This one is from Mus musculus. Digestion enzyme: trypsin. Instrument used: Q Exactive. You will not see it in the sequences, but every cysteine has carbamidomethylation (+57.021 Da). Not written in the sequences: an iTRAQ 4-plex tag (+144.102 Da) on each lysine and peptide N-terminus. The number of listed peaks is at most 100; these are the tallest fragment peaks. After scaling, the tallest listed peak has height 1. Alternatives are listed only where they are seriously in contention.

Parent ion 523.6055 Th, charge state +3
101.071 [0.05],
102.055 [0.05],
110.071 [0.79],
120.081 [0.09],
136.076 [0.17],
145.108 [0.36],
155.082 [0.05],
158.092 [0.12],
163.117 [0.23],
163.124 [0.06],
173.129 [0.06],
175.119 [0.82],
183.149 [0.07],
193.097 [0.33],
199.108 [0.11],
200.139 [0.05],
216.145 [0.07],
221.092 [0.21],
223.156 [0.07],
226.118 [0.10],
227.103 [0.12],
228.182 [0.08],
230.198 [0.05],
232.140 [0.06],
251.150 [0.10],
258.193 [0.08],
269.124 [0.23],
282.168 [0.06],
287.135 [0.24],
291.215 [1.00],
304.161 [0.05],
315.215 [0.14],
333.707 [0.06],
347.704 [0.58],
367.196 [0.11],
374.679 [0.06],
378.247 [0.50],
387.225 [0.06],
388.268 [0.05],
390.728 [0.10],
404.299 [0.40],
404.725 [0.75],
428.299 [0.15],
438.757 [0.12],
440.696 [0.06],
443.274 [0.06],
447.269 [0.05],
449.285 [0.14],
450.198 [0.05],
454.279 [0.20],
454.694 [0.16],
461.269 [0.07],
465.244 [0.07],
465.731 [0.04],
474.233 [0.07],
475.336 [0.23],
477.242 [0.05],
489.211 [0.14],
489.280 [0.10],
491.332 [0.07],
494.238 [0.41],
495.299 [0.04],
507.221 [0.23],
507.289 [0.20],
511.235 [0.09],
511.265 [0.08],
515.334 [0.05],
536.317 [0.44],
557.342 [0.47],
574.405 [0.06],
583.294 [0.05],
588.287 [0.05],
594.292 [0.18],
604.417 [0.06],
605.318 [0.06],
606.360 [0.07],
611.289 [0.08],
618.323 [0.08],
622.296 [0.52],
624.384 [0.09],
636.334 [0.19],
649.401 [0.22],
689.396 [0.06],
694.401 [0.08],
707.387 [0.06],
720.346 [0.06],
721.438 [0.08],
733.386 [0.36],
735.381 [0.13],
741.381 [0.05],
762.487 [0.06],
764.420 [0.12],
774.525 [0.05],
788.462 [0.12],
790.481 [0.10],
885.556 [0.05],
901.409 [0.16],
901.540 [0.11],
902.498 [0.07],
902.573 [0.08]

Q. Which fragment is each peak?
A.
291.215	y1
378.247	y2
507.289	y3
636.334	y4
733.386	y5
367.196	y5(2+)
232.140	b1
494.238	b3
622.296	b4
735.381	b5
489.280	y3-H2O
618.323	y4-H2O
707.387	a5
101.071	imm. Q
102.055	imm. E
120.081	imm. F
145.108	tag ion

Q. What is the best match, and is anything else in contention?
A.
#1 SFDQLTPEESK	0.99

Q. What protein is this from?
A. Calumenin (Calu, O35887), residues 60 to 70.